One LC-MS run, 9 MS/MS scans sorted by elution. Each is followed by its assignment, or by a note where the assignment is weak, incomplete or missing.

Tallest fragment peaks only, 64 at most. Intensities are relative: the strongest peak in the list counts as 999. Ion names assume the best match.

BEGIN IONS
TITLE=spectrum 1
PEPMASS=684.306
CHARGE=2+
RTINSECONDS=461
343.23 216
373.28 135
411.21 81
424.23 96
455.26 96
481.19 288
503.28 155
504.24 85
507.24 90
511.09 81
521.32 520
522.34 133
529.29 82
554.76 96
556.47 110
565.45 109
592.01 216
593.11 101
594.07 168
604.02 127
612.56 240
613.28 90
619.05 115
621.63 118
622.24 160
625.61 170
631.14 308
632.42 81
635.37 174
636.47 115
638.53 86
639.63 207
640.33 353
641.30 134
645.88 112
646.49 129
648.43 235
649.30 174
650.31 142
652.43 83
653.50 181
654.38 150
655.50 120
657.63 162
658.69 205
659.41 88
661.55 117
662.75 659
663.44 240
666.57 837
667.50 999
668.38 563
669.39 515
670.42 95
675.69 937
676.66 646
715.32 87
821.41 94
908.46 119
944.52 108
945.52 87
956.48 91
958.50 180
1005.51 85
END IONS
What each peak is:
373.28: b6
507.24: y6
529.29: b8-H2O
635.37: y7
675.69: precursor-H2O++
715.32: b10-H2O
821.41: y9
908.46: y10
1005.51: b13
Putative IDs: {"GSGGGGSSSVKGSSGEA": 0.99}
Calculated monoisotopic mass: 1366.5961 Da | Backbone bonds with an ion: 6 of 16 | Peptide ends: one end was not made by the enzyme

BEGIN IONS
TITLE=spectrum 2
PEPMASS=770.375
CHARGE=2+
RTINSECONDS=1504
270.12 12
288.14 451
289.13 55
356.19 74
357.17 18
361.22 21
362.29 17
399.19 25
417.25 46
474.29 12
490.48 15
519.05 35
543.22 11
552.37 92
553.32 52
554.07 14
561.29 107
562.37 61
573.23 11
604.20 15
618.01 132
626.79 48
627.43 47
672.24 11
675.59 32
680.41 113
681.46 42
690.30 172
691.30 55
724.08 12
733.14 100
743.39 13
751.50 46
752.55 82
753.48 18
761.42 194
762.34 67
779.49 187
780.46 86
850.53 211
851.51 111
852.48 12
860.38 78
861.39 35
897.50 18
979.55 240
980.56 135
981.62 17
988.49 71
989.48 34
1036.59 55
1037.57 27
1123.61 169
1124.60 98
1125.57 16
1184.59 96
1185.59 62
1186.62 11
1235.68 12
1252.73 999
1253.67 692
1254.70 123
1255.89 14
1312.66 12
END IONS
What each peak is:
288.14: y3
356.19: b3
357.17: b3 iso1
399.19: y4-H2O
417.25: y4
552.37: b5
561.29: y6
618.01: b12-H2O++
680.41: b6
681.46: b6 iso1
690.30: y7
691.30: y7 iso1
733.14: b14++
751.50: a7
779.49: b7
780.46: b7 iso1
850.53: b8
851.51: b8 iso1
860.38: y9
861.39: y9 iso1
979.55: b9
980.56: b9 iso1
988.49: y10
989.48: y10 iso1
1036.59: b10
1037.57: b10 iso1
1123.61: b11
1124.60: b11 iso1
1184.59: y12
1185.59: y12 iso1
1252.73: b12
1253.67: b12 iso1
Putative IDs: {"RAQPVQVAEGSEPDG": 0.99}
Calculated monoisotopic mass: 1538.7325 Da | Backbone bonds with an ion: 10 of 14 | Peptide ends: one end was not made by the enzyme

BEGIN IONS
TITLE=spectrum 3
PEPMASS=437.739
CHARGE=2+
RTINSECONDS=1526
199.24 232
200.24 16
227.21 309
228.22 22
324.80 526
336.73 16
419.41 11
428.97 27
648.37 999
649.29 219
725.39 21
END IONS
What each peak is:
199.24: a2
227.21: b2
324.80: y6++
428.97: precursor-H2O++
648.37: y6
649.29: y6 iso1
725.39: b7
Putative IDs: {"ILPSEGKM": 0.80}

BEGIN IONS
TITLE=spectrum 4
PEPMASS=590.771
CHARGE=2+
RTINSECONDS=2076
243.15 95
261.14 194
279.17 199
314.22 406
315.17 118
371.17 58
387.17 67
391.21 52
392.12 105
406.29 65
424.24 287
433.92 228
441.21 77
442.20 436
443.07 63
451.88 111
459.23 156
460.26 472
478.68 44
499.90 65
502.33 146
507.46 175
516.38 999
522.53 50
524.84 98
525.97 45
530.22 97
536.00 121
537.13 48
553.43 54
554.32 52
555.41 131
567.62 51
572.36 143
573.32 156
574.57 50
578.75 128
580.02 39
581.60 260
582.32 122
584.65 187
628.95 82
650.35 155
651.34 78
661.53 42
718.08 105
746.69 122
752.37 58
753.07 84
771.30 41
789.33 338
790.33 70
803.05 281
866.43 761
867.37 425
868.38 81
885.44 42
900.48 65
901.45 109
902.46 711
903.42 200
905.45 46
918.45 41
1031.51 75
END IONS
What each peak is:
261.14: y2-H2O
279.17: y2
392.12: y3
451.88: b8++
516.38: b9++
771.30: b7-H2O
789.33: b7
790.33: b7 iso1
885.44: b8-NH3
902.46: b8
903.42: b8 iso1
905.45: y8
1031.51: b9
Putative IDs: {"C[Carbamidomethyl]DAKQSVIEM": 0.99}
Calculated monoisotopic mass: 1179.5264 Da | Backbone bonds with an ion: 4 of 9 | Peptide ends: one end was not made by the enzyme

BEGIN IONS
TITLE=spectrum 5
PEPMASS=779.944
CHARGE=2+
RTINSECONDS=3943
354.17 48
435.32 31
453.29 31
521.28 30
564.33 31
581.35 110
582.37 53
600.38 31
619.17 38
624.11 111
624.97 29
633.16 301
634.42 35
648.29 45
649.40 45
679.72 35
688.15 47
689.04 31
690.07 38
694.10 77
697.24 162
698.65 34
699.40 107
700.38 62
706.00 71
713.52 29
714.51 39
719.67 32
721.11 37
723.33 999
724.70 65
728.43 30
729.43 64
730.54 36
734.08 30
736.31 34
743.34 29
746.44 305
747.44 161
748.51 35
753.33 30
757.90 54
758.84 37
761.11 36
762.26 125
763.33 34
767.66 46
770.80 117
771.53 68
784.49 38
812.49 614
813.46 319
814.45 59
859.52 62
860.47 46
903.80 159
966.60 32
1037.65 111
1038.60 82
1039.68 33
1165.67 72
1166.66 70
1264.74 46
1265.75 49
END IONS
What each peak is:
521.28: y4
600.38: b5
624.11: b12-H2O++
633.16: b12++
649.40: y6
697.24: b13++
699.40: b6
700.38: b6 iso1
728.43: y7-H2O
729.43: y7-NH3
730.54: y7-NH3 iso1
746.44: y7
747.44: y7 iso1
784.49: a7
812.49: b7
813.46: b7 iso1
859.52: y8
966.60: b9
1037.65: b10
1038.60: b10 iso1
1165.67: b11
1264.74: b12
Putative IDs: {"RTEVNVLPGAKVQF with an M+1 precursor": 0.99}
Calculated monoisotopic mass: 1556.8675 Da | Backbone bonds with an ion: 9 of 13

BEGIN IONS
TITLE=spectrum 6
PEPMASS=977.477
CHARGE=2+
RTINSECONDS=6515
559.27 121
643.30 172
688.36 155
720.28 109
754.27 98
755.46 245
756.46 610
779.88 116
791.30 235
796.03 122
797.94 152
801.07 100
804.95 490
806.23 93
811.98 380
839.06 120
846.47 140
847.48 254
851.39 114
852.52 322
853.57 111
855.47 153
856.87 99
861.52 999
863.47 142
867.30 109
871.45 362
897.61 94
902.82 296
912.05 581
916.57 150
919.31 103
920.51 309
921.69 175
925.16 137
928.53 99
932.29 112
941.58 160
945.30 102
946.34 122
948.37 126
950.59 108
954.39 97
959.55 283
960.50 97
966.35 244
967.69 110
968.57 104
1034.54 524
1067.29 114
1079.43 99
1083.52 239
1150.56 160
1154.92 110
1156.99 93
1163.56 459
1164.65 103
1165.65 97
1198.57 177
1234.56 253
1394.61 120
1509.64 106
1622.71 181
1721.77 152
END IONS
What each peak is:
643.30: b6
720.28: y6
756.46: b7
791.30: y7
811.98: b14++
861.52: b15++
863.47: y15++
871.45: b8
912.05: b16++ or y16-H2O++
920.51: y8
921.69: y8 iso1
1034.54: b9
1083.52: y9
1163.56: b10
1164.65: b10 iso1
1198.57: y10
1234.56: b11
1394.61: b12
1509.64: b13
1622.71: b14
1721.77: b15
Putative IDs: {"IN[Deamidated]QSKAIDYEAC[Carbamidomethyl]DLVTL": 0.90, "INQ[Deamidated]SKAIDYEAC[Carbamidomethyl]DLVTL": 0.05}
Same sequence; the site is what is uncertain.
Calculated monoisotopic mass: 1952.9401 Da | Backbone bonds with an ion: 11 of 16

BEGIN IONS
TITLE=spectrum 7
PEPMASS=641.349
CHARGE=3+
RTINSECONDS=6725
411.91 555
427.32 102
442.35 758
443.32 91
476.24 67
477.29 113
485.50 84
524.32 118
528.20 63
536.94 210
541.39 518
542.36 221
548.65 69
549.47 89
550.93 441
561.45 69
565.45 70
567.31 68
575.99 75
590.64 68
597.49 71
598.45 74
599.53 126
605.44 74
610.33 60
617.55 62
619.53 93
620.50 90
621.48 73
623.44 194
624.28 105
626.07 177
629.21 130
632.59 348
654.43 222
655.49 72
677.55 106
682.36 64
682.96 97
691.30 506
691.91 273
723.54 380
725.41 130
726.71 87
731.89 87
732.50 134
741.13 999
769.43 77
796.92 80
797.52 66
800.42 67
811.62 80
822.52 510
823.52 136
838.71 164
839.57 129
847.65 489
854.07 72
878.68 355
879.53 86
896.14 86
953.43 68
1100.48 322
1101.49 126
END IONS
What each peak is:
411.91: y8++
442.35: y4
443.32: y4 iso1
477.29: b5 or b9++
485.50: y9++
524.32: y5-NH3
541.39: y5
542.36: y5 iso1
550.93: b10++
599.53: b11++
610.33: y11++
654.43: y6
655.49: y6 iso1
682.36: b13-H2O++
691.30: b13++
723.54: y13++
725.41: y7
731.89: b14-H2O++
741.13: b14++
769.43: b15++
796.92: y14++
822.52: y8
823.52: y8 iso1
847.65: b16++
854.07: y15++
896.14: b17++
953.43: b9
1100.48: b10
1101.49: b10 iso1
Putative IDs: {"AGSNFPEHIFPALVGRPI": 0.99}
Calculated monoisotopic mass: 1921.0210 Da | Backbone bonds with an ion: 13 of 17 | Peptide ends: one end was not made by the enzyme

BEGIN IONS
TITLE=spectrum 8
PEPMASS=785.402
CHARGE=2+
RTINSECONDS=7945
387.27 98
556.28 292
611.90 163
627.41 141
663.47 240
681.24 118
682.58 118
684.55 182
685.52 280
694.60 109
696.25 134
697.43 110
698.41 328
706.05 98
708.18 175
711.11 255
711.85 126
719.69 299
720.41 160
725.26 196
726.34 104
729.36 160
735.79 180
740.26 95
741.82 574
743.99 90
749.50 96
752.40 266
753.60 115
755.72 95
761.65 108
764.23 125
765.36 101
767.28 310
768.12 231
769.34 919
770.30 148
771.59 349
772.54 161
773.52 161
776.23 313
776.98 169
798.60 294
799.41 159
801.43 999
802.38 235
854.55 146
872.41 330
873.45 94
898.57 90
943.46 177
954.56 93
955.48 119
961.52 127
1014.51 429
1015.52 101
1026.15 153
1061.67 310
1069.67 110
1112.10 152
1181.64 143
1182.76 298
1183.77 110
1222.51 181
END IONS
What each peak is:
556.28: b5
627.41: b6
681.24: b7-NH3
698.41: b7
769.34: b8
770.30: b8 iso1
776.23: precursor-H2O++
801.43: y8
802.38: y8 iso1
872.41: y9
873.45: y9 iso1
943.46: y10
1014.51: y11
1015.52: y11 iso1
Putative IDs: {"DVQNVAAAPELAMGAL": 0.90}
Calculated monoisotopic mass: 1568.7868 Da | Backbone bonds with an ion: 4 of 15 | Peptide ends: one end was not made by the enzyme

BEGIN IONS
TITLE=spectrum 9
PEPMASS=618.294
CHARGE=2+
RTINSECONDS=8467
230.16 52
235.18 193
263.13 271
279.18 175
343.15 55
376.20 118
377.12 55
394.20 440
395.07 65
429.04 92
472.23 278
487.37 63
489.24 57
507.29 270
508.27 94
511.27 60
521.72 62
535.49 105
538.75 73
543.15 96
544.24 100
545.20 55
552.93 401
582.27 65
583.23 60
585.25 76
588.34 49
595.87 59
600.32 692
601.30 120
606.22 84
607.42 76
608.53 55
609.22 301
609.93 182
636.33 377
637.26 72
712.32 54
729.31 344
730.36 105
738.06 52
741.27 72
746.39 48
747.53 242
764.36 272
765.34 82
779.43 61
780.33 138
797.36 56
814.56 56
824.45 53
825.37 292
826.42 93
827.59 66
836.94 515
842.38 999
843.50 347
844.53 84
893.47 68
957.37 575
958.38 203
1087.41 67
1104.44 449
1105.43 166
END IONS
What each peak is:
230.16: b2
279.18: y2
343.15: b3
376.20: y3-H2O
394.20: y3
395.07: y3 iso1
472.23: b4
489.24: y4-H2O
507.29: y4
508.27: y4 iso1
582.27: b5-H2O
600.32: b5
601.30: b5 iso1
609.22: precursor-H2O++
636.33: y5
637.26: y5 iso1
712.32: b6-NH3
729.31: b6
730.36: b6 iso1
746.39: y6-H2O
764.36: y6
765.34: y6 iso1
824.45: b7-H2O
825.37: b7-NH3
826.42: b7-NH3 iso1
842.38: b7
843.50: b7 iso1
893.47: y7
957.37: b8
958.38: b8 iso1
1087.41: b9-NH3
1104.44: b9
1105.43: b9 iso1
Putative IDs: {"DNLQ[Deamidated]QEIDFL": 0.90, "DN[Deamidated]LQQEIDFL": 0.10}
Same sequence; the site is what is uncertain.
Calculated monoisotopic mass: 1234.5717 Da | Backbone bonds with an ion: 8 of 9

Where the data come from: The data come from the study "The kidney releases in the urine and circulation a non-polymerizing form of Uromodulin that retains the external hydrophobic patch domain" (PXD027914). The specimen is from Homo sapiens. Experimental condition: method: Orbitrap Fusion Lumos, chymotrypsin digest, CID. The protein sample was treated with chymotrypsin for digestion. Fragmentation was done with CID. Low-resolution MS/MS; allow 0.5 m/z on fragment masses.